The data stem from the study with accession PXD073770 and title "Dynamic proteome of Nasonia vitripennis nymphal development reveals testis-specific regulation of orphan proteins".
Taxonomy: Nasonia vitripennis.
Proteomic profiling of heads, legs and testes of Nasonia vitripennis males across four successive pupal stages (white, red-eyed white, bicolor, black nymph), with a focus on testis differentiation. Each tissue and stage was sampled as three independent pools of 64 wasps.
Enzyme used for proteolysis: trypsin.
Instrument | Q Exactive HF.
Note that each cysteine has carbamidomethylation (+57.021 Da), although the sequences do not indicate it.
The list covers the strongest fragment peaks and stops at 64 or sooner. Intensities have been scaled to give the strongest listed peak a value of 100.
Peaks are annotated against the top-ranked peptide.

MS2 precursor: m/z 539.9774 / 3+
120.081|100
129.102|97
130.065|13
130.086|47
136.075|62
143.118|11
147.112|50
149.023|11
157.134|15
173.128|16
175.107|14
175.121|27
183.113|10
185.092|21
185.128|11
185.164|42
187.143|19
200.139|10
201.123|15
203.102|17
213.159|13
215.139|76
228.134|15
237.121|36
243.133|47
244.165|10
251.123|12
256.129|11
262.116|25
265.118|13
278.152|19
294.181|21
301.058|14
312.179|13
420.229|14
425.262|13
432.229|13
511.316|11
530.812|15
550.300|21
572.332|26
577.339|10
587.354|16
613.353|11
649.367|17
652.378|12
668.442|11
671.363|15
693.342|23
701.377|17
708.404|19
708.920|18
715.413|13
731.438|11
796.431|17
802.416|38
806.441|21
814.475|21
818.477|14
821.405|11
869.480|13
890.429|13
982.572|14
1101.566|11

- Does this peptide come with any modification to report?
  Negative.

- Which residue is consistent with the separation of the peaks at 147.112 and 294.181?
  Spacing 147.069 -> phenylalanine (F), residue mass 147.068.

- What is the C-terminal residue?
  K, that is, lysine.

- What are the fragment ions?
  147.112 is y1 +K | 294.181 is y2 +F | 731.438 is y6 | 818.477 is y7 +S | 530.812 is y10++ +GGK | 587.354 is y11++ +L | 203.102 is b2 +TT | 129.102 is y1-H2O | 130.086 is y1-NH3 | 185.092 is b2-H2O | 869.480 is b9-H2O | 175.107 is a2 | 228.134 is internal LGG | 120.081 is immonium F

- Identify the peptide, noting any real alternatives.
  TTLELGGKSPNIIFK 0.99